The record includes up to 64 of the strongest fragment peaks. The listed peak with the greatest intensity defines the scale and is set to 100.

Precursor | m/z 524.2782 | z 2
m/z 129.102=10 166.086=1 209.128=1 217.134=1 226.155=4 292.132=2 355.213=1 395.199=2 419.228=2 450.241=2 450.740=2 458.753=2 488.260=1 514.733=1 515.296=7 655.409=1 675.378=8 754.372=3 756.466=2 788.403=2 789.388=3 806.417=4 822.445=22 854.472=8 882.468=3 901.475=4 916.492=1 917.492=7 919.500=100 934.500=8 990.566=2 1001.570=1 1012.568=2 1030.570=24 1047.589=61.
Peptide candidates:
* KPDQKDGIF, 90%
PTMs: none | Calculated mass: 1046.5397 Da | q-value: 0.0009 | Source protein: Symplekin (SYMPK, Q92797) | Order not shown by the fragments: K1-P2, D3-I8
Marked peaks:
166.086 → y1
226.155 → b2
882.468 → b8
209.128 → b2-NH3
854.472 → a8

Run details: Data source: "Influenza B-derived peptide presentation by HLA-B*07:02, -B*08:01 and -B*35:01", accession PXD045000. Species: Homo sapiens. Recorded for this sample: strain: C1R.B*07:02; material: B-lymphoblastoid cells; genotype: transfected with HLA-B*07:02; treatment: uninfected; extract: HLA class I peptides immunopurified with W6/32 antibody; fraction: pool 4. Take into account that no protease digestion was applied to these peptides. Instrument: Q Exactive.